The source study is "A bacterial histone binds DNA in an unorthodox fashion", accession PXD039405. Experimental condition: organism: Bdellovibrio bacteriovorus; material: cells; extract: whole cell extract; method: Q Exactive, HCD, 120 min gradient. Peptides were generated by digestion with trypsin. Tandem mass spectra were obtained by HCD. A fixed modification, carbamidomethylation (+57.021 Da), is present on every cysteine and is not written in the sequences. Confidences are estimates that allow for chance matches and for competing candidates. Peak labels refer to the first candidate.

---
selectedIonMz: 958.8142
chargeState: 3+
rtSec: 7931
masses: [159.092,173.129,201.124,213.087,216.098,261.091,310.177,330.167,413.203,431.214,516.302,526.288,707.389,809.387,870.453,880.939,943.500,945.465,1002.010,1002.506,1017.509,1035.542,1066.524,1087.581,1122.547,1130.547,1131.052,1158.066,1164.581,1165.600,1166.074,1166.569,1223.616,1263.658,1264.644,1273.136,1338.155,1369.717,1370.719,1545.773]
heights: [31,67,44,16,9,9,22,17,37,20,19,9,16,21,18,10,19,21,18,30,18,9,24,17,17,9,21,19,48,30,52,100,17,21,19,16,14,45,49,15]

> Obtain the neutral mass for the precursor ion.
Applying (m/z − 1.00728) × 3 yields 2873.421 Da.

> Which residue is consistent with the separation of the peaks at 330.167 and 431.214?
The gap comes to 101.047. The residue that fits is threonine (T), residue mass 101.048.

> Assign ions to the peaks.
y2 +YK at 310.177, y7 at 809.387, y9 +LL at 1035.542, y15++ at 880.939, y16++ +E at 945.465, y17++ +I at 1002.010, y18++ +E at 1066.524, y19++ +Q at 1130.547, y20++ +A at 1166.074, y22++ +TI at 1273.136, b2 +SL at 201.124, b3 +E at 330.167, b4 +T at 431.214, b4-H2O at 413.203, b5-H2O at 526.288, a2 at 173.129, immonium W at 159.092, y17++ M+1 at 1002.506, y19++ M+1 at 1131.052, y20++ M+1 at 1166.569

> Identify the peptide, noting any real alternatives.
SLETIAQEIENRPWGDLLGQNEAYK
Chance of being right: 0.99
Could also be: none found

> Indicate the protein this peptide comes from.
tRNA(Ile)-lysidine synthase (tilS, Q6MLS8, Bdellovibrio bacteriovorus), residues 220 to 244.

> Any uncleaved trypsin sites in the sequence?
None present.

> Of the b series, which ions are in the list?
b2, b3 and b4.

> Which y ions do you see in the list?
y2, y7, y9, y15, y16, y17, y18, y19, y20 and y22.